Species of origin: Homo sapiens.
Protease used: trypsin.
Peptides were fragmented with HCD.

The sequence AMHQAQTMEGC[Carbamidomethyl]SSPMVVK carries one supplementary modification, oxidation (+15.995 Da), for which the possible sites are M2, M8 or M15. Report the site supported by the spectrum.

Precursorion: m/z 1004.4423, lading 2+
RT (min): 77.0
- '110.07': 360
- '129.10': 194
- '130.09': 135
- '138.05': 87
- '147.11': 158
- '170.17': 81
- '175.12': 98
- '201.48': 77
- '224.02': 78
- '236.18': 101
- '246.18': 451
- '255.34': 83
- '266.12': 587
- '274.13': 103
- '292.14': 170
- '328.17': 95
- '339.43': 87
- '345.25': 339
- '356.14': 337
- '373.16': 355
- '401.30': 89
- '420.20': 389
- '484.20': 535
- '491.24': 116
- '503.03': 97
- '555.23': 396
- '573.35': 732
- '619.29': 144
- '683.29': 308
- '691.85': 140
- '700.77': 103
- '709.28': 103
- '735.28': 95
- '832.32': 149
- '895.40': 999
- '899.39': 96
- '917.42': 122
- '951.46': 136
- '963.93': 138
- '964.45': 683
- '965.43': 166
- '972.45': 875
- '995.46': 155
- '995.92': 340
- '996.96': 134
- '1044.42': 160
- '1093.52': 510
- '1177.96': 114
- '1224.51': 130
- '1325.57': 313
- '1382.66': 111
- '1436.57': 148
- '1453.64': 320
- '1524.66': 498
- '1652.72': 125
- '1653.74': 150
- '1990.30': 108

Putting the modification on M2 matches b4 at 484.20, y16^2+ at 895.40 and y14 at 1524.66; putting it on M8 does not. It is M2, and not M15, that fits y5 at 573.35, y16^2+ at 895.40 and y9 at 964.45. Site = M2; peptide = AM[Oxidation]HQAQTMEGC[Carbamidomethyl]SSPMVVK.

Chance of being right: 99%
Fragment assignments: 147.11 -> y1, 246.18 -> y2, 345.25 -> y3, 573.35 -> y5, 964.45 -> y9, 1093.52 -> y10, 1325.57 -> y12, 1453.64 -> y13, 1524.66 -> y14, 1652.72 -> y15, 895.40 -> y16^2+, 356.14 -> b3, 484.20 -> b4, 555.23 -> b5, 683.29 -> b6, 1044.42 -> b9, 832.32 -> b15^2+, 129.10 -> y1-H2O, 130.09 -> y1-NH3, 292.14 -> b3-CH4SO, 420.20 -> b4-CH4SO, 491.24 -> b5-CH4SO, 619.29 -> b6-CH4SO, 709.28 -> b13-H2O^2+, 995.92 -> p-NH3^2+, 266.12 -> int(HQ), 328.17 -> int(PMV), 110.07 -> imm H, 1653.74 -> y15 isotope